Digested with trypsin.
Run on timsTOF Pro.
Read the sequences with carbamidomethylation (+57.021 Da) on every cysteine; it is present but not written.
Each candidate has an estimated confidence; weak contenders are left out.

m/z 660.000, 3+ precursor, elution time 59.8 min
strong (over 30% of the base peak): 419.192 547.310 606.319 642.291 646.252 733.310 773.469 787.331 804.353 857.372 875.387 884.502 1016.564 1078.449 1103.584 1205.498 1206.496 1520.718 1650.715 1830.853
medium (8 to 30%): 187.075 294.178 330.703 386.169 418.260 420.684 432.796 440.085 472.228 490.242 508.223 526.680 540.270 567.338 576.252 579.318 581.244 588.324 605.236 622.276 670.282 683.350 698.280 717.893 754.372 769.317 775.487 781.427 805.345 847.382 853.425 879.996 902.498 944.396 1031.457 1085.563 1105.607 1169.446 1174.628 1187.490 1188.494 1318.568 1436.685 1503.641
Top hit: APSYADQAASNELLETGIK
Probability: 99%
Not ruled out: none found
Monoisotopic mass: 1976.9691 Da; Cleavages seen: 9 of 18; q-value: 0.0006; Measured neutral mass: 1976.978 Da
Fragment ions: 330.703 y6^2+; 386.169 internal ADQA; 418.260 y4; 419.192 b4; 472.228 b5-H2O; 547.310 y5; 733.310 b7; 773.469 y7; 787.331 b8-NH3; 804.353 b8; 853.425 y16-NH3^2+; 857.372 b9-H2O; 875.387 b9; 884.502 y8-H2O; 944.396 b10-H2O; 1016.564 y9; 1085.563 y10-H2O; 1103.584 y10; 1174.628 y11; 1187.490 b12-H2O; 1188.494 b12-NH3; 1205.498 b12; 1318.568 b13